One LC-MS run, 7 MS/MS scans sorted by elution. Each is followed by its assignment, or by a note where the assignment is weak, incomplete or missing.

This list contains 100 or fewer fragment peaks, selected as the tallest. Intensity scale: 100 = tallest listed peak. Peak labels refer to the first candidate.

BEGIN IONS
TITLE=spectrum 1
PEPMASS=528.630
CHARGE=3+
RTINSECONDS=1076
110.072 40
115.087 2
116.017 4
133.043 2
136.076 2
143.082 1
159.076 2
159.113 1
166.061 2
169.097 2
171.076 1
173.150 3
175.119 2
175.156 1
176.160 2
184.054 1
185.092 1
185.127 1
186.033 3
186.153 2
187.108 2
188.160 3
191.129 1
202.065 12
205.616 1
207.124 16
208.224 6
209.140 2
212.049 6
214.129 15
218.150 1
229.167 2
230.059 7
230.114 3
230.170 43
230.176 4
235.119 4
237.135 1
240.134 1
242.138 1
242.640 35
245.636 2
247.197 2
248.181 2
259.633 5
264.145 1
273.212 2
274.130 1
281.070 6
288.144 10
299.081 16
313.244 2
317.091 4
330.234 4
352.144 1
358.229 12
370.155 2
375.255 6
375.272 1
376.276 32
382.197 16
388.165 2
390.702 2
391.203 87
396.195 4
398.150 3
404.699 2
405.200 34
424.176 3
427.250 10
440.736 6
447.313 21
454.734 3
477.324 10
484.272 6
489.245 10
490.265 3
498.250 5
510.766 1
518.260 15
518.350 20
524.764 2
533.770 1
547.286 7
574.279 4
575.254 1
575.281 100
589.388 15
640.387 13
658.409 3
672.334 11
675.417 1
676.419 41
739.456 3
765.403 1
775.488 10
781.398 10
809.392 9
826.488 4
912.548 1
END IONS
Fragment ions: 376.276 y1, 447.313 y2, 518.350 y3, 589.388 y4, 676.419 y5, 775.488 y6, 912.548 y7, 358.229 b1, 518.260 b2, 575.281 b3, 672.334 b4, 809.392 b5, 405.200 b5 2+, 454.734 b6 2+, 498.250 b7 2+, 533.770 b8 2+, 658.409 y5-H2O, 396.195 b5-H2O 2+, 489.245 b7-H2O 2+, 524.764 b8-H2O 2+, 330.234 a1, 490.265 a2, 547.286 a3, 781.398 a5, 115.087 internal AA-CO, 143.082 internal AA, 159.076 internal SA, 159.113 internal VS-CO, 169.097 internal VS-H2O, 187.108 internal VS, 207.124 internal PH-CO, 209.140 internal HV-CO, 230.114 internal SAA, 235.119 internal PH, 237.135 internal HV, 110.072 imm. H, 133.043 imm. C(cam), 230.170 cleaved tag
Putative peptide: [+229.1629]-QC[+57.0215]GPHVSAAAK[+229.1629]
Probability: 0.99
Modifications: a TMT 6/10/11-plex tag on the N-terminus, carbamidomethylation on C2 and a TMT 6/10/11-plex tag on K11 | Monoisotopic mass: 1582.8655 Da

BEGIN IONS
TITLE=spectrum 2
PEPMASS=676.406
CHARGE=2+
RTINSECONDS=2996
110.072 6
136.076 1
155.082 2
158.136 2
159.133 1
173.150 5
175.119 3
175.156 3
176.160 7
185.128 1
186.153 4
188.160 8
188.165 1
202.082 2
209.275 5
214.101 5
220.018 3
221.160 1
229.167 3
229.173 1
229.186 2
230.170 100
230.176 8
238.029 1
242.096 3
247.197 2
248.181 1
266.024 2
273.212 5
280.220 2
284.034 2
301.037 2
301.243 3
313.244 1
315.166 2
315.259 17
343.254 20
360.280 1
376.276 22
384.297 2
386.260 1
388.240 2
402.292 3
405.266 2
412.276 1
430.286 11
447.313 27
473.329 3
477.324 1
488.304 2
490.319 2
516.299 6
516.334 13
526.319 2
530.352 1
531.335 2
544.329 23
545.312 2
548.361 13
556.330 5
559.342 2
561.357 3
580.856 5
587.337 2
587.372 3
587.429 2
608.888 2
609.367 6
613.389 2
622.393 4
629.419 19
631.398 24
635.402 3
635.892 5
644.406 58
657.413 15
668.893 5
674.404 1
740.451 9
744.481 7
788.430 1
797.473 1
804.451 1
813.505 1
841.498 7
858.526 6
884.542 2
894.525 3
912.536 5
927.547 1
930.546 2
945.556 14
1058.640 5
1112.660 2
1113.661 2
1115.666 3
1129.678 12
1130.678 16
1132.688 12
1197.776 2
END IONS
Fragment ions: 376.276 y1, 447.313 y2, 548.361 y3, 343.254 b1, 430.286 b2, 544.329 b3, 657.413 b4, 804.451 b5, 530.352 y3-H2O, 531.335 y3-NH3, 631.398 y4-CH4SO, 744.481 y5-CH4SO, 858.526 y6-CH4SO, 945.556 y7-CH4SO, 412.276 b2-H2O, 526.319 b3-H2O, 740.451 b5-CH4SO, 841.498 b6-CH4SO, 912.536 b7-CH4SO, 315.259 a1, 402.292 a2, 516.334 a3, 629.419 a4, 644.406 precursor-CH4SO 2+, 315.166 internal SNL, 230.170 cleaved tag
Putative peptide: [+229.1629]-LSNLM[+15.9949]TAK[+229.1629]
Probability: 0.99
Modifications: a TMT 6/10/11-plex tag on the N-terminus, oxidation on M5 and a TMT 6/10/11-plex tag on K8 | Monoisotopic mass: 1350.7947 Da

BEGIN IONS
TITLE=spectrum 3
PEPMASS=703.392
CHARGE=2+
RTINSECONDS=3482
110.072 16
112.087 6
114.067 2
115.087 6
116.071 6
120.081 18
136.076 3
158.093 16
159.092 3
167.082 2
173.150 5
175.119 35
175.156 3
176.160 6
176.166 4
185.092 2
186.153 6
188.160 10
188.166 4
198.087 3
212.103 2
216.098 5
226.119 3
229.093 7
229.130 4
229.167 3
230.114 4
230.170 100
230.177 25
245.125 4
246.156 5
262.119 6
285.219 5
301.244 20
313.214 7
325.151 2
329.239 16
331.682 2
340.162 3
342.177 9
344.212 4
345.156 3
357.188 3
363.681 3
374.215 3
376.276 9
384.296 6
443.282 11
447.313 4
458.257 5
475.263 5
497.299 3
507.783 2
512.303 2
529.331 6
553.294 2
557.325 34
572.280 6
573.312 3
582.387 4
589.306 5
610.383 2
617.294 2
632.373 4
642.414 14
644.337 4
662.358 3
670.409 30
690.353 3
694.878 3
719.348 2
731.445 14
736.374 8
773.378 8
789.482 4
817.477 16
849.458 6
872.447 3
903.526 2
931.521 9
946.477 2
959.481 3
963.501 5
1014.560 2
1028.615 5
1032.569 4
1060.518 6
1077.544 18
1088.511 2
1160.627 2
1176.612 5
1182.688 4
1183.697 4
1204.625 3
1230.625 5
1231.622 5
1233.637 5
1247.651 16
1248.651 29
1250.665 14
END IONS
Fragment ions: 175.119 y1, 246.156 y2, 374.215 y3, 475.263 y4, 589.306 y5, 736.374 y6, 849.458 y7, 963.501 y8, 1077.544 y9, 329.239 b1, 443.282 b2, 557.325 b3, 670.409 b4, 817.477 b5, 931.521 b6, 1032.569 b7, 1160.627 b8, 158.093 y1-NH3, 229.130 y2-NH3, 357.188 y3-NH3, 572.280 y5-NH3, 719.348 y6-NH3, 946.477 y8-NH3, 1060.518 y9-NH3, 1014.560 b7-H2O, 301.244 a1, 529.331 a3, 642.414 a4, 789.482 a5, 903.526 a6, 694.878 precursor-NH3 2+, 342.177 internal NNL, 112.087 imm. R-NH3, 120.081 imm. F, 230.170 cleaved tag
Putative peptide: [+229.1629]-VNNLFNTQAR
Probability: 0.99
Modifications: a TMT 6/10/11-plex tag on the N-terminus | Monoisotopic mass: 1404.7677 Da

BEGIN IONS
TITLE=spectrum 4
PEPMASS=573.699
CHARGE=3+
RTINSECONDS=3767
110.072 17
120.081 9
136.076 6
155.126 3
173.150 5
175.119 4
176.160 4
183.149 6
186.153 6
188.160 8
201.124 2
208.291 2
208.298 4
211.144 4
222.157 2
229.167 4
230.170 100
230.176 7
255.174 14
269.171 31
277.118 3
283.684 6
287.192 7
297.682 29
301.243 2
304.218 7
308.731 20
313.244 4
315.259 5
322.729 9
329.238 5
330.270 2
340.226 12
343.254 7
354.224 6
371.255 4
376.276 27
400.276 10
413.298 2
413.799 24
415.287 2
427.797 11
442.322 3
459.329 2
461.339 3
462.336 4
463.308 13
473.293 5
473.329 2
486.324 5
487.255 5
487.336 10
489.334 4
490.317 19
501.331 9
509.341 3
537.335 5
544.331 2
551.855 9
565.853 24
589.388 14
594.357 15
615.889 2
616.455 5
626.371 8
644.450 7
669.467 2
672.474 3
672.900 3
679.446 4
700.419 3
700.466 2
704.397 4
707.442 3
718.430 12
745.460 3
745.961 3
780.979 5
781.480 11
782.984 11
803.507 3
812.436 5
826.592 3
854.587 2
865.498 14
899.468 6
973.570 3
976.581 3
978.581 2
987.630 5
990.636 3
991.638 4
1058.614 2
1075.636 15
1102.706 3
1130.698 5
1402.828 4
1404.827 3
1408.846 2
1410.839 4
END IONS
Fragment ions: 376.276 y1, 490.317 y2, 589.388 y3, 718.430 y4, 865.498 y5, 978.581 y6, 1075.636 y7, 287.192 b1, 644.450 b2, 322.729 b2 2+, 371.255 b3 2+, 854.587 b4, 427.797 b4 2+, 501.331 b5 2+, 1130.698 b6, 565.853 b6 2+, 473.293 y2-NH3, 700.419 y4-H2O, 1058.614 y7-NH3, 616.455 a2, 826.592 a4, 1102.706 a6, 487.255 internal PIFE, 120.081 imm. F, 230.170 cleaved tag
Putative peptide: [+229.1629]-GK[+229.1629]PIFEVNK[+229.1629]
Probability: 0.99
Modifications: a TMT 6/10/11-plex tag on the N-terminus, a TMT 6/10/11-plex tag on K2 and a TMT 6/10/11-plex tag on K9 | Monoisotopic mass: 1718.0699 Da

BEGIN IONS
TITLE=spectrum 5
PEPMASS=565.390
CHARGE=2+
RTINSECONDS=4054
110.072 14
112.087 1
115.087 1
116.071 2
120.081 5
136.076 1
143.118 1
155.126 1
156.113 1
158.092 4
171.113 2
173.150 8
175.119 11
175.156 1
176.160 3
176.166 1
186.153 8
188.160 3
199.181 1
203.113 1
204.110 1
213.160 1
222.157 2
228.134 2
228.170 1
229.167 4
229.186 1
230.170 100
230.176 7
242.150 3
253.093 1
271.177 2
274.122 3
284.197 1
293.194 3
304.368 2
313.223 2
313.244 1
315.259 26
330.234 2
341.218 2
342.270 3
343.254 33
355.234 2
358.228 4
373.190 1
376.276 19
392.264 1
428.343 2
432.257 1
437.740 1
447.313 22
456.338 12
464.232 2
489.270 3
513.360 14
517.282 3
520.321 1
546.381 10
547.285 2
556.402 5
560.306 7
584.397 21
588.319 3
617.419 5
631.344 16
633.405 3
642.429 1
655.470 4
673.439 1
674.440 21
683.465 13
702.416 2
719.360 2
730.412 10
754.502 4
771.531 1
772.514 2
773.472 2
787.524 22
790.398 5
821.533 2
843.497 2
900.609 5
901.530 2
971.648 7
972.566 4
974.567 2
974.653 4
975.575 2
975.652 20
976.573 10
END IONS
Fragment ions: 376.276 y1, 447.313 y2, 546.381 y3, 617.419 y4, 674.440 y5, 787.524 y6, 343.254 b1, 456.338 b2, 513.360 b3, 584.397 b4, 683.465 b5, 754.502 b6, 315.259 a1, 428.343 a2, 556.402 a4, 655.470 a5, 228.134 internal GAV, 242.150 internal LGA, 341.218 internal LGAV, 230.170 cleaved tag
Putative peptide: [+229.1629]-ILGAVAK[+229.1629]
Probability: 0.70
Other contenders: [+229.1629]-IIGAVAK[+229.1629] 0.25
Apparently also in the isolation window: [+229.1629]-QMAAVLLR (2+), giving 175.119 y1, 489.270 b2, 560.306 b3, 631.344 b4, 642.429 y6, 730.412 b5, 773.472 y7, 843.497 b6

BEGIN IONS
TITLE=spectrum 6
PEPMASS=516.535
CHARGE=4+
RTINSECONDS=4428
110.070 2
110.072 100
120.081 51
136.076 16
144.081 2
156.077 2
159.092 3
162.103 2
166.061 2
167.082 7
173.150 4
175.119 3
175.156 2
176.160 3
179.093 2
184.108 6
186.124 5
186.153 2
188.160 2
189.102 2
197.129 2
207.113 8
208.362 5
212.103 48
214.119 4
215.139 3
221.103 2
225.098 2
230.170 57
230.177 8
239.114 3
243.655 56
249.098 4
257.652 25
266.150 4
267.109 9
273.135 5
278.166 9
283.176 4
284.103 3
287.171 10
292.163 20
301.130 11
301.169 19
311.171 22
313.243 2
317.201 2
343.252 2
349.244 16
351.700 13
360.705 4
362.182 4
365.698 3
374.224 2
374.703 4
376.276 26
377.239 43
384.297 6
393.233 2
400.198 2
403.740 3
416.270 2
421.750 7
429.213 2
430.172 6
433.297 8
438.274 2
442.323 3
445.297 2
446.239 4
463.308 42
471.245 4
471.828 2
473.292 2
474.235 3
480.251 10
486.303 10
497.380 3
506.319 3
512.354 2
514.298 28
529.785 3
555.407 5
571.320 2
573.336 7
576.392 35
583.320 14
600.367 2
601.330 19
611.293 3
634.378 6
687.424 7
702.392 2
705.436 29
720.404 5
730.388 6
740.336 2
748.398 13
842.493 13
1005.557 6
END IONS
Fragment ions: 376.276 y1, 463.308 y2, 576.392 y3, 705.436 y4, 842.493 y5, 421.750 y5 2+, 1005.557 y6, 377.239 b1, 514.298 b2, 257.652 b2 2+, 601.330 b3, 301.169 b3 2+, 748.398 b4, 374.703 b4 2+, 480.251 b6 2+, 529.785 b7 2+, 445.297 y2-H2O, 687.424 y4-H2O, 583.320 b3-H2O, 292.163 b3-H2O 2+, 730.388 b4-H2O, 365.698 b4-H2O 2+, 471.245 b6-H2O 2+, 349.244 a1, 486.303 a2, 573.336 a3, 720.404 a4, 184.108 internal PN-CO, 186.124 internal NV-CO, 212.103 internal PN, 214.119 internal NV, 225.098 internal HS, 239.114 internal HE-CO, 249.098 internal HE-H2O, 267.109 internal HE, 273.135 internal YH-CO, 301.130 internal YH, 311.171 internal PNV, 400.198 internal VYH, 430.172 internal YHE, 474.235 internal PNVY, 611.293 internal PNVYH, 740.336 internal PNVYHE, 110.072 imm. H, 120.081 imm. F, 136.076 imm. Y, 230.170 cleaved tag
Putative peptide: [+229.1629]-FHSFPNVYHELSK[+229.1629]
Probability: 0.99
Modifications: a TMT 6/10/11-plex tag on the N-terminus and a TMT 6/10/11-plex tag on K13 | Monoisotopic mass: 2062.1042 Da

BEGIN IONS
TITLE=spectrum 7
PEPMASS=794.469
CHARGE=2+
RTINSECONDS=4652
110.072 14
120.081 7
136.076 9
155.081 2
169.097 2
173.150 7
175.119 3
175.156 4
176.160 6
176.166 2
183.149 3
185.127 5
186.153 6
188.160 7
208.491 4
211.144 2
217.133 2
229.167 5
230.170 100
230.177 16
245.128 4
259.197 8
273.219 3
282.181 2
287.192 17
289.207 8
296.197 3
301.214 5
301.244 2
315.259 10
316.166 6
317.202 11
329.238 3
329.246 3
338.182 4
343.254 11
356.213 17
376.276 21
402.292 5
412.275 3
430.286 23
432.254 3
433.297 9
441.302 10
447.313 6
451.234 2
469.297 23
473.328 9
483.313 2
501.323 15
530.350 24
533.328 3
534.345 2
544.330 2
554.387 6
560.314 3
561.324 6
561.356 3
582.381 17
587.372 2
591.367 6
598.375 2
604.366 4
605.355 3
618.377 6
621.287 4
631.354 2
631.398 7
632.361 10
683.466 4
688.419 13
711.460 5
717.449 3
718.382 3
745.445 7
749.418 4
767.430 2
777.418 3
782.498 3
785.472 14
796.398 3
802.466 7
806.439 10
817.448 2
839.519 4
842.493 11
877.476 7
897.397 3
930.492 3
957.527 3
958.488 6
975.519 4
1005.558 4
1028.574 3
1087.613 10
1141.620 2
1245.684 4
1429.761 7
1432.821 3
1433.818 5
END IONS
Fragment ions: 376.276 y1, 447.313 y2, 561.356 y3, 618.377 y4, 749.418 y5, 806.439 y6, 877.476 y7, 1087.613 y9, 1245.684 y11, 343.254 b1, 430.286 b2, 501.323 b3, 598.375 b4, 711.460 b5, 782.498 b6, 839.519 b7, 1141.620 b10, 544.330 y3-NH3, 412.275 b2-H2O, 483.313 b3-H2O, 315.259 a1, 402.292 a2, 473.328 a3, 683.466 a5, 282.181 internal APL, 230.170 cleaved tag
Putative peptide: [+229.1629]-LSAPLAGMGNAK[+229.1629]
Probability: 0.99
Modifications: a TMT 6/10/11-plex tag on the N-terminus and a TMT 6/10/11-plex tag on K12 | Monoisotopic mass: 1586.9220 Da
Apparently also in the isolation window: [+229.1629]-SPFAYYTPGK[+229.1629] (2+), giving 433.297 y2, 530.350 y3, 561.324 b3, 631.398 y4, 632.361 b4, 957.527 y6, 958.488 b6

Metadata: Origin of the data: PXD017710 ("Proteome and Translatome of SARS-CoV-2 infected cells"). Source organism: Homo sapiens. The sample: run type: fraction series; material: cells; fraction: 7. Enzyme: trypsin. Measured on Q Exactive HF (HCD).